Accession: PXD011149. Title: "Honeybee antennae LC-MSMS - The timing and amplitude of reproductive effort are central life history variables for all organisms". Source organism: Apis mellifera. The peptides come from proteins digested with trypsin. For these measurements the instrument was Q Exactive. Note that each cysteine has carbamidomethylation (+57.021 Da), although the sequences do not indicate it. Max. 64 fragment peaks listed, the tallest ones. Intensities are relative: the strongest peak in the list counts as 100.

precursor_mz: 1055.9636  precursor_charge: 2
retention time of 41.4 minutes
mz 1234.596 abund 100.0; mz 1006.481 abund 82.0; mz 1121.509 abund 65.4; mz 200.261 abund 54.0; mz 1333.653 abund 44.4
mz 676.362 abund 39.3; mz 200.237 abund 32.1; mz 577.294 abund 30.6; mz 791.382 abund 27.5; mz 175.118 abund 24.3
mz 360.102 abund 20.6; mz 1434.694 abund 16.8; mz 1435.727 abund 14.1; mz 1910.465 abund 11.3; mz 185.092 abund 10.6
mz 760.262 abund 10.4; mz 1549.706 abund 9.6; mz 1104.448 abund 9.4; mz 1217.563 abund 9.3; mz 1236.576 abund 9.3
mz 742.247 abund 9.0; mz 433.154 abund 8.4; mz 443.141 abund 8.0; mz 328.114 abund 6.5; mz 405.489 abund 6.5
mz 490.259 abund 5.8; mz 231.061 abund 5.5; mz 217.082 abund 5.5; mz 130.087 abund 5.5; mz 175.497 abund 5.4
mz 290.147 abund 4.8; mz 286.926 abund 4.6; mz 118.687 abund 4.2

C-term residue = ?
Arginine, written R.

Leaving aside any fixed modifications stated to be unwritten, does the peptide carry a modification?
Nope.

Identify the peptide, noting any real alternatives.
TTDDEDTVLDSQDVSSIDR, almost certain, 99%

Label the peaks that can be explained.
y1 = 175.118, y2 = 290.147, y4 = 490.259, y5 = 577.294, y6 = 676.362, y7 = 791.382, y9 = 1006.481, y10 = 1121.509, y11 = 1234.596, y12 = 1333.653, y13 = 1434.694, y14 = 1549.706, b4 = 433.154, y11-NH3 = 1217.563, b2-H2O = 185.092, b7-H2O = 760.262, TD internal = 217.082, DD internal = 231.061, DDE internal = 360.102

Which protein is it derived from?
Synaptic functional regulator FMR1 isoform X1 (410580, A0A7M7GVB9), residues 510 to 528.

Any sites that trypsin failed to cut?
Zero.

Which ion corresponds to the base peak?
The peak at m/z 1234.596 comes from y11, that is, the last 11 residues (LDSQDVSSIDR), charge 1+.